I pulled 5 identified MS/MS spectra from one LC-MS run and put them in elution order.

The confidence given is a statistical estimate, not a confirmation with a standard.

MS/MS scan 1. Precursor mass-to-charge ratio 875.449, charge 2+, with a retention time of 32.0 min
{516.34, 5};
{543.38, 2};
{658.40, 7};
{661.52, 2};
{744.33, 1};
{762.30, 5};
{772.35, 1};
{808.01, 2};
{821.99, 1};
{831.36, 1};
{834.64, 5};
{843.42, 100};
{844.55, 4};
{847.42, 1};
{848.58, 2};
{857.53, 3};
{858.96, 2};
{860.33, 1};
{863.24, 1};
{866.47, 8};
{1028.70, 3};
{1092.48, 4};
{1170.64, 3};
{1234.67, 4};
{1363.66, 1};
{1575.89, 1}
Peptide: (+229.16)-ALEN(+0.98)NM(+15.99)SLDEIVR
Estimated confidence: near certain
Labelled peaks:
{516.34, 5} <y4>;
{543.38, 2} <b3>;
{658.40, 7} <b4>;
{661.52, 2} <?>;
{744.33, 1} <?>;
{762.30, 5} <?>;
{772.35, 1} <?>;
{808.01, 2} <?>;
{821.99, 1} <?>;
{831.36, 1} <?>;
{834.64, 5} <?>;
{843.42, 100} <?>;
{844.55, 4} <?>;
{847.42, 1} <?>;
{848.58, 2} <?>;
{857.53, 3} <?>;
{858.96, 2} <?>;
{860.33, 1} <?>;
{863.24, 1} <?>;
{866.47, 8} <p-H2O++>;
{1028.70, 3} <?>;
{1092.48, 4} <y9>;
{1170.64, 3} <?>;
{1234.67, 4} <b9>;
{1363.66, 1} <b10>;
{1575.89, 1} <b12>

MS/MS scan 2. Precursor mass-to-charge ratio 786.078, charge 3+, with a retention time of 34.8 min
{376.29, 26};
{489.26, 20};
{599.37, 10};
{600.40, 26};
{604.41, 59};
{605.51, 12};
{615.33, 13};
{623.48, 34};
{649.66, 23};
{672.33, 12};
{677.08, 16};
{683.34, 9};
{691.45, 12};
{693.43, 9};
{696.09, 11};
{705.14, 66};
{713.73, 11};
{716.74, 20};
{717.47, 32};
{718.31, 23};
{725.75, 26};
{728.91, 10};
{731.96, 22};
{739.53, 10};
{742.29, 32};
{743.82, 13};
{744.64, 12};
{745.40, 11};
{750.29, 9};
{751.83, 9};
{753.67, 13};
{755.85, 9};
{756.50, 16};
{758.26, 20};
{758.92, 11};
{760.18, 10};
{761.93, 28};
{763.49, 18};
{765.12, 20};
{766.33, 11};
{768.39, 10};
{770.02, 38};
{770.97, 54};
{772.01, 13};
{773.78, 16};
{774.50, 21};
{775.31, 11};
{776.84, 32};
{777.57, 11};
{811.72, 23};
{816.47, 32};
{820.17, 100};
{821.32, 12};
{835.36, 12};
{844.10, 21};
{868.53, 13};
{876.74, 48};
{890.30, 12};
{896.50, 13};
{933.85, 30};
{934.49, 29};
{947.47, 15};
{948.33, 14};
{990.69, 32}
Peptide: (+229.16)-HNSGTYNNQYMVLDLK(+229.16) at M+1
Estimated confidence: very likely
Labelled peaks:
{376.29, 26} <y1>;
{489.26, 20} <y2>;
{599.37, 10} <?>;
{600.40, 26} <?>;
{604.41, 59} <y3>;
{605.51, 12} <y3 M+1>;
{615.33, 13} <?>;
{623.48, 34} <b9++>;
{649.66, 23} <?>;
{672.33, 12} <?>;
{677.08, 16} <y9++>;
{683.34, 9} <?>;
{691.45, 12} <?>;
{693.43, 9} <?>;
{696.09, 11} <?>;
{705.14, 66} <b10++>;
{713.73, 11} <?>;
{716.74, 20} <?>;
{717.47, 32} <y4>;
{718.31, 23} <?>;
{725.75, 26} <?>;
{728.91, 10} <?>;
{731.96, 22} <?>;
{739.53, 10} <?>;
{742.29, 32} <?>;
{743.82, 13} <?>;
{744.64, 12} <?>;
{745.40, 11} <?>;
{750.29, 9} <?>;
{751.83, 9} <?>;
{753.67, 13} <?>;
{755.85, 9} <?>;
{756.50, 16} <?>;
{758.26, 20} <?>;
{758.92, 11} <?>;
{760.18, 10} <?>;
{761.93, 28} <?>;
{763.49, 18} <?>;
{765.12, 20} <?>;
{766.33, 11} <?>;
{768.39, 10} <?>;
{770.02, 38} <?>;
{770.97, 54} <?>;
{772.01, 13} <?>;
{773.78, 16} <?>;
{774.50, 21} <?>;
{775.31, 11} <?>;
{776.84, 32} <?>;
{777.57, 11} <?>;
{811.72, 23} <?>;
{816.47, 32} <y5>;
{820.17, 100} <b12++>;
{821.32, 12} <?>;
{835.36, 12} <?>;
{844.10, 21} <?>;
{868.53, 13} <?>;
{876.74, 48} <b13++>;
{890.30, 12} <?>;
{896.50, 13} <?>;
{933.85, 30} <b14++>;
{934.49, 29} <?>;
{947.47, 15} <y6>;
{948.33, 14} <?>;
{990.69, 32} <b15++>

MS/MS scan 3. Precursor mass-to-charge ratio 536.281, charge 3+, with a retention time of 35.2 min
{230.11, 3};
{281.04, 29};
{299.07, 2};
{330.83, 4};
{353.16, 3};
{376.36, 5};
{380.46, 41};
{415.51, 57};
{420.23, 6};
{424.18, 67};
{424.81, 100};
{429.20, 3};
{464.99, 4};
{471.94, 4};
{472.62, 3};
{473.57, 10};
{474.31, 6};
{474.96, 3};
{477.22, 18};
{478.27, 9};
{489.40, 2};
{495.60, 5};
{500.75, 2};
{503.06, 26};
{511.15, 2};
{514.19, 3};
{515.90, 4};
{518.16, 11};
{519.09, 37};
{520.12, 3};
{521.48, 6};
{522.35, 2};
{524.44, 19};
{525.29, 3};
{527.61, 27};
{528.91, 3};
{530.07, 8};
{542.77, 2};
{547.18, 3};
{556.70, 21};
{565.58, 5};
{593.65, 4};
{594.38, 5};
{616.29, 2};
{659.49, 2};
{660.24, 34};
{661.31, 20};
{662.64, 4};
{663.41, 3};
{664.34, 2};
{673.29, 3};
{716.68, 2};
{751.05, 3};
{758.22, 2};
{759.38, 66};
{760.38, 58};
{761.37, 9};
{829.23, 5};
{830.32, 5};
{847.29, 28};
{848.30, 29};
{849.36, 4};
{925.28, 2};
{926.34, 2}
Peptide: (+229.16)-EMGIVPSWGGTSR at M+1
Estimated confidence: near certain
Labelled peaks:
{230.11, 3} <?>;
{281.04, 29} <?>;
{299.07, 2} <?>;
{330.83, 4} <?>;
{353.16, 3} <?>;
{376.36, 5} <?>;
{380.46, 41} <?>;
{415.51, 57} <?>;
{420.23, 6} <y4>;
{424.18, 67} <y8++>;
{424.81, 100} <?>;
{429.20, 3} <?>;
{464.99, 4} <?>;
{471.94, 4} <?>;
{472.62, 3} <?>;
{473.57, 10} <y9++>;
{474.31, 6} <?>;
{474.96, 3} <?>;
{477.22, 18} <y5>;
{478.27, 9} <?>;
{489.40, 2} <?>;
{495.60, 5} <?>;
{500.75, 2} <?>;
{503.06, 26} <?>;
{511.15, 2} <?>;
{514.19, 3} <?>;
{515.90, 4} <?>;
{518.16, 11} <?>;
{519.09, 37} <?>;
{520.12, 3} <?>;
{521.48, 6} <?>;
{522.35, 2} <?>;
{524.44, 19} <?>;
{525.29, 3} <?>;
{527.61, 27} <?>;
{528.91, 3} <?>;
{530.07, 8} <?>;
{542.77, 2} <?>;
{547.18, 3} <b3>;
{556.70, 21} <b8-H2O++ or b8-NH3++>;
{565.58, 5} <?>;
{593.65, 4} <?>;
{594.38, 5} <?>;
{616.29, 2} <?>;
{659.49, 2} <?>;
{660.24, 34} <b4>;
{661.31, 20} <?>;
{662.64, 4} <?>;
{663.41, 3} <?>;
{664.34, 2} <?>;
{673.29, 3} <?>;
{716.68, 2} <?>;
{751.05, 3} <?>;
{758.22, 2} <?>;
{759.38, 66} <b5>;
{760.38, 58} <?>;
{761.37, 9} <?>;
{829.23, 5} <?>;
{830.32, 5} <?>;
{847.29, 28} <y8>;
{848.30, 29} <?>;
{849.36, 4} <?>;
{925.28, 2} <?>;
{926.34, 2} <?>

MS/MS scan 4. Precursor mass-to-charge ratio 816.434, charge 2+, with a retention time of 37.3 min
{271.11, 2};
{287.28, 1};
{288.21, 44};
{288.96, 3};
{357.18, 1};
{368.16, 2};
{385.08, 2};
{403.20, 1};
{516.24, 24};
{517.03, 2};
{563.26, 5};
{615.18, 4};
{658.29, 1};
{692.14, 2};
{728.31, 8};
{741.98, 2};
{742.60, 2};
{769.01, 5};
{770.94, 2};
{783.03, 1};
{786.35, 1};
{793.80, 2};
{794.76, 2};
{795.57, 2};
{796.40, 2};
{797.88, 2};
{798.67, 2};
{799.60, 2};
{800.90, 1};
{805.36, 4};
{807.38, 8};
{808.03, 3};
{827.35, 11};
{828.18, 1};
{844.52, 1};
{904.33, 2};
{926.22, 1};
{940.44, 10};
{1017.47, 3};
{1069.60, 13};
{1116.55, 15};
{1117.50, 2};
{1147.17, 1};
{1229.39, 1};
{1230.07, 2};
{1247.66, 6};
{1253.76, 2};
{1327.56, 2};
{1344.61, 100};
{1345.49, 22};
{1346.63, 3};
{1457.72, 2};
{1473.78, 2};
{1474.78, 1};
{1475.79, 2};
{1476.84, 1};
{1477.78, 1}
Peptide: (+229.16)-GNDVLVIEC(+57.02)N(+0.98)LR
Estimated confidence: near certain
Labelled peaks:
{271.11, 2} <y2-NH3>;
{287.28, 1} <?>;
{288.21, 44} <y2>;
{288.96, 3} <?>;
{357.18, 1} <?>;
{368.16, 2} <?>;
{385.08, 2} <?>;
{403.20, 1} <?>;
{516.24, 24} <b3>;
{517.03, 2} <?>;
{563.26, 5} <y4>;
{615.18, 4} <b4>;
{658.29, 1} <?>;
{692.14, 2} <y5>;
{728.31, 8} <b5>;
{741.98, 2} <?>;
{742.60, 2} <?>;
{769.01, 5} <?>;
{770.94, 2} <?>;
{783.03, 1} <?>;
{786.35, 1} <?>;
{793.80, 2} <?>;
{794.76, 2} <?>;
{795.57, 2} <?>;
{796.40, 2} <?>;
{797.88, 2} <?>;
{798.67, 2} <?>;
{799.60, 2} <?>;
{800.90, 1} <?>;
{805.36, 4} <y6>;
{807.38, 8} <p-H2O++>;
{808.03, 3} <?>;
{827.35, 11} <b6>;
{828.18, 1} <b6 M+1>;
{844.52, 1} <?>;
{904.33, 2} <?>;
{926.22, 1} <?>;
{940.44, 10} <b7>;
{1017.47, 3} <y8>;
{1069.60, 13} <b8>;
{1116.55, 15} <y9>;
{1117.50, 2} <y9 M+1>;
{1147.17, 1} <?>;
{1229.39, 1} <?>;
{1230.07, 2} <?>;
{1247.66, 6} <?>;
{1253.76, 2} <?>;
{1327.56, 2} <?>;
{1344.61, 100} <b10>;
{1345.49, 22} <?>;
{1346.63, 3} <?>;
{1457.72, 2} <?>;
{1473.78, 2} <?>;
{1474.78, 1} <?>;
{1475.79, 2} <?>;
{1476.84, 1} <?>;
{1477.78, 1} <?>

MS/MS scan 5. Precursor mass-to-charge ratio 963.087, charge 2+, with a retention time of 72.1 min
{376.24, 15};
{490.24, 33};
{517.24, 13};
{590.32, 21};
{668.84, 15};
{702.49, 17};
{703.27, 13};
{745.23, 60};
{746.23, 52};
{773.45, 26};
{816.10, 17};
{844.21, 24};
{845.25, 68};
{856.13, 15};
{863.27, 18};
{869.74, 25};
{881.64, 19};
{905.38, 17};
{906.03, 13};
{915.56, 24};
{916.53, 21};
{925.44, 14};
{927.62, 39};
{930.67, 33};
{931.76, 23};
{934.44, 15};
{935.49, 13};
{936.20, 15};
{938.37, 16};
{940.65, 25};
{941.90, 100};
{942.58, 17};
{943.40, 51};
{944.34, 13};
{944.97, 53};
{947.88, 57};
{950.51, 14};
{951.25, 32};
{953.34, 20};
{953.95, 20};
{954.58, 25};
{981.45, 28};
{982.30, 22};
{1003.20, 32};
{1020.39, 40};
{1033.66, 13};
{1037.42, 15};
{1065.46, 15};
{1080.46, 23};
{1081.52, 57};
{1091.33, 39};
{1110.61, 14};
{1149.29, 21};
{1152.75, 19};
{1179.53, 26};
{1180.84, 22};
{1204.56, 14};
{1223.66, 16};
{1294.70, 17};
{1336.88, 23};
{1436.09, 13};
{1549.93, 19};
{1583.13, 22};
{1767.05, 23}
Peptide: (+229.16)-LSSLDVVHAALVNK(+229.16) at M+1
Estimated confidence: near certain
Labelled peaks:
{376.24, 15} <y1>;
{490.24, 33} <y2>;
{517.24, 13} <b3>;
{590.32, 21} <y9++>;
{668.84, 15} <?>;
{702.49, 17} <?>;
{703.27, 13} <?>;
{745.23, 60} <b5>;
{746.23, 52} <?>;
{773.45, 26} <y5>;
{816.10, 17} <?>;
{844.21, 24} <b6 or y6>;
{845.25, 68} <?>;
{856.13, 15} <?>;
{863.27, 18} <?>;
{869.74, 25} <?>;
{881.64, 19} <?>;
{905.38, 17} <?>;
{906.03, 13} <?>;
{915.56, 24} <?>;
{916.53, 21} <?>;
{925.44, 14} <b7-H2O>;
{927.62, 39} <?>;
{930.67, 33} <?>;
{931.76, 23} <?>;
{934.44, 15} <?>;
{935.49, 13} <?>;
{936.20, 15} <?>;
{938.37, 16} <?>;
{940.65, 25} <?>;
{941.90, 100} <?>;
{942.58, 17} <?>;
{943.40, 51} <b7>;
{944.34, 13} <b7 M+1>;
{944.97, 53} <?>;
{947.88, 57} <?>;
{950.51, 14} <?>;
{951.25, 32} <?>;
{953.34, 20} <p-H2O++>;
{953.95, 20} <?>;
{954.58, 25} <?>;
{981.45, 28} <y7>;
{982.30, 22} <y7 M+1>;
{1003.20, 32} <?>;
{1020.39, 40} <?>;
{1033.66, 13} <?>;
{1037.42, 15} <?>;
{1065.46, 15} <?>;
{1080.46, 23} <y8 or b8>;
{1081.52, 57} <?>;
{1091.33, 39} <?>;
{1110.61, 14} <?>;
{1149.29, 21} <?>;
{1152.75, 19} <?>;
{1179.53, 26} <y9>;
{1180.84, 22} <?>;
{1204.56, 14} <b10-H2O>;
{1223.66, 16} <?>;
{1294.70, 17} <y10>;
{1336.88, 23} <?>;
{1436.09, 13} <?>;
{1549.93, 19} <?>;
{1583.13, 22} <?>;
{1767.05, 23} <?>

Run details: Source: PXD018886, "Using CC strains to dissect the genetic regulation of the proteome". Biological source: Mus musculus. Cleaved with trypsin. Fragmentation was carried out by CID, with Orbitrap Fusion Lumos as the instrument. Expect fragment mass errors of up to 0.5 m/z.